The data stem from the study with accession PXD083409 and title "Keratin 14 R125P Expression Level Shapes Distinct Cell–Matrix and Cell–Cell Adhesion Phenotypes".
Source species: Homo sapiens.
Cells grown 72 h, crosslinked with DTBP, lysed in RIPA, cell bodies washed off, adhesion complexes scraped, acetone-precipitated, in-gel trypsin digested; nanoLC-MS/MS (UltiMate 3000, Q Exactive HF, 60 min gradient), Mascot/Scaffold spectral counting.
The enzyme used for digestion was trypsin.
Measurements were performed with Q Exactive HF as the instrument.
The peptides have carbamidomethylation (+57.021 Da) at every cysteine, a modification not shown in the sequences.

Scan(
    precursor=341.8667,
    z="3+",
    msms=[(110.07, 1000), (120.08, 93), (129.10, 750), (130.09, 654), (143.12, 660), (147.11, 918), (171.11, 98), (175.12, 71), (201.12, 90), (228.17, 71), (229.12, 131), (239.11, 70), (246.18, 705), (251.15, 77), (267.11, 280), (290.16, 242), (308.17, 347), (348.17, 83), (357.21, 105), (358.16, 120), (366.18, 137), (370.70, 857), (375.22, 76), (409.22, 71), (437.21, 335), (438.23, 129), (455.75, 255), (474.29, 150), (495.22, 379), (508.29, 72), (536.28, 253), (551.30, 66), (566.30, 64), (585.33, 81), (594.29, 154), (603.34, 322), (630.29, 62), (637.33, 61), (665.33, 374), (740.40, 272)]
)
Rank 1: IGLHEVEVK - confident
Elemental formula: C46H78N12O14
Theoretical neutral mass: 1022.5760 Da
Precursor mass error: +2.2 ppm
Share of listed intensity explained: 81%
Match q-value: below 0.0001
Source protein: Complement C3 (C3, Q2UVX4)
Protein positions: 904-912
Residues whose order the peaks leave open: none
Marked peaks: {"110.07": "H immonium", "147.11": "y1", "370.70": "y6²⁺", "129.10": "y1-H2O", "246.18": "y2", "143.12": "a2", "130.09": "y1-NH3", "495.22": "int HEVE", "308.17": "int GLH", "603.34": "y5", "267.11": "int HE", "740.40": "y6", "455.75": "y8²⁺", "474.29": "y4", "366.18": "int HEV", "229.12": "int EV", "358.16": "int EVE", "357.21": "y3-H2O", "171.11": "b2", "201.12": "int EV-CO", "348.17": "int HEV-H2O", "585.33": "y5-H2O", "251.15": "int LH", "375.22": "y3", "228.17": "y2-H2O", "239.11": "int HE-CO"}